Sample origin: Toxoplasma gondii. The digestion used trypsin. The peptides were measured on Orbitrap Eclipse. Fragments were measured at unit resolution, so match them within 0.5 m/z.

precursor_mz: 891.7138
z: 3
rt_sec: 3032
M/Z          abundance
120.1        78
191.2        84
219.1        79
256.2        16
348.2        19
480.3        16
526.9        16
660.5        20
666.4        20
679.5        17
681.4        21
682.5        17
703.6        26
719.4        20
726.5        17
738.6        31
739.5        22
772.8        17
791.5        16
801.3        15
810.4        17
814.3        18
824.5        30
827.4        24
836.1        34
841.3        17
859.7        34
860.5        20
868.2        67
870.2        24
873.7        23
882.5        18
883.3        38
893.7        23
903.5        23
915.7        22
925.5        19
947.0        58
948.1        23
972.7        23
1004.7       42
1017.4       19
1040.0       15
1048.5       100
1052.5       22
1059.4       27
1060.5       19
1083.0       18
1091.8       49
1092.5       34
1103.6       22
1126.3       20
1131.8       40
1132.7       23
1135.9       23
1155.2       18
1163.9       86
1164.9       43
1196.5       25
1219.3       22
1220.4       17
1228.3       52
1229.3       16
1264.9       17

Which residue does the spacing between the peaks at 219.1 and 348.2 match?
The match is glutamate (E): gap 129.1, residue mass 129.0.

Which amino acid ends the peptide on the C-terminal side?
That is lysine (K).

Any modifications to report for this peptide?
Yes, it is modified: oxidation on M14.

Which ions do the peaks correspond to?
m/z 681.4: y7
m/z 1052.5: y10 +KWG
m/z 526.9: y10^2+
m/z 824.5: y15^2+
m/z 903.5: y17^2+ +AS
m/z 947.0: y18^2+ +S
m/z 1004.7: y19^2+ +D
m/z 1091.8: y21^2+ +SS
m/z 1163.9: y23^2+ +GS
m/z 1228.3: y24^2+ +E
m/z 219.1: b2 +FA
m/z 348.2: b3 +E
m/z 666.4: b7
m/z 1196.5: b13
m/z 191.2: a2
m/z 868.2: b9 or y16^2+
m/z 120.1: immonium F

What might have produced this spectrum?
FAEGSSSDSASGLM[+15.9949]YDKWGSDTSSGK
Posterior probability: 0.99

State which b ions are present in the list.
b2, b3, b7 and b13.

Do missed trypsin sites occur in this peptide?
1, namely after K17.